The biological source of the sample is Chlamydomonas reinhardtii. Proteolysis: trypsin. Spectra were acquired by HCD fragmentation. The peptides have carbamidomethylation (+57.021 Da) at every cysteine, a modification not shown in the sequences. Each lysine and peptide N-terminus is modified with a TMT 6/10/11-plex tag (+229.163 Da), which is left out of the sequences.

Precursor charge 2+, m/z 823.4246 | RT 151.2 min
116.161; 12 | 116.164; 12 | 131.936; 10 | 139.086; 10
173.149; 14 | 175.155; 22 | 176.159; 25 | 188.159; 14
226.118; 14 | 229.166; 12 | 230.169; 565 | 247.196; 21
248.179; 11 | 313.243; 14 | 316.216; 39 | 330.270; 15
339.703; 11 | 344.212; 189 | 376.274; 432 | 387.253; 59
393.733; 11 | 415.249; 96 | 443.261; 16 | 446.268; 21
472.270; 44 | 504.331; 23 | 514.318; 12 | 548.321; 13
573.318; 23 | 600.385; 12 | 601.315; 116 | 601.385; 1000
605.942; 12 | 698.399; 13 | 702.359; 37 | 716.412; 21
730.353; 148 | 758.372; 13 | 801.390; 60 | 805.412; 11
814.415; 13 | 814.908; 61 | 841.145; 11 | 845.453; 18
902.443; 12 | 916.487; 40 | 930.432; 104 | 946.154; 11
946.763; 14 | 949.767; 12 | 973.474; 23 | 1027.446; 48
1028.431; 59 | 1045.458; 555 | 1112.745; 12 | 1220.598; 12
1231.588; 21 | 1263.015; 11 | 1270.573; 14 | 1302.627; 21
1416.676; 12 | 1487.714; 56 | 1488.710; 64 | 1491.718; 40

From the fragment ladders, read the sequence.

The precursor ion at m/z 823.4246 carries charge 2+, so its neutral mass is 1644.835 Da.

Reading the y ions from the C-terminus, with water plus a proton (19.018) as the start:
y1 376.274: +357.256 = K(+229.16)
y2 504.331: +128.057 = Q
y3 601.385: +97.054 = P
y4 716.412: +115.027 = D
y5 845.453: +129.041 = E
y6 916.487: +71.034 = A
y 1231.588: +315.101 = a gap, not read here
y 1302.627: +71.039 = A
Difference between MH+ and the last y ion: 343.21 = N with the terminal +229.16

The b series is read from the N-terminus and starts from a proton (1.007):
b1 344.212: +343.205 = N with the terminal +229.16
b2 415.249: +71.037 = A
b3 472.270: +57.021 = G
b4 601.315: +129.045 = E
b5 730.353: +129.038 = E
b6 801.390: +71.037 = A
b7 930.432: +129.042 = E
b8 1045.458: +115.026 = D
b10 1270.573: +225.115 = a gap consistent with P + Q
From the final b ion to the full peptide (MH+, water subtracted): 357.26 = K(+229.16)

The match is NAGEEAEDPQK (calculated mass 1644.836 Da).

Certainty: 99%
Peak assignments: int(PQ) = 226.118 | whole tag = 230.169 | a1 = 316.216 | b1 = 344.212 | y1 = 376.274 | a2 = 387.253 | b2 = 415.249 | b3 = 472.270 | y2 = 504.331 | a4 = 573.318 | b4 = 601.315 | y3 = 601.385 | y4-H2O = 698.399 | a5 = 702.359 | y4 = 716.412 | b5 = 730.353 | b6 = 801.390 | prec-H2O++ = 814.415 | prec-NH3++ = 814.908 | y5 = 845.453 | a7 = 902.443 | y6 = 916.487 | b7 = 930.432 | b8-H2O = 1027.446 | b8-NH3 = 1028.431 | b8 = 1045.458 | y9 = 1231.588 | b10 = 1270.573 | y10 = 1302.627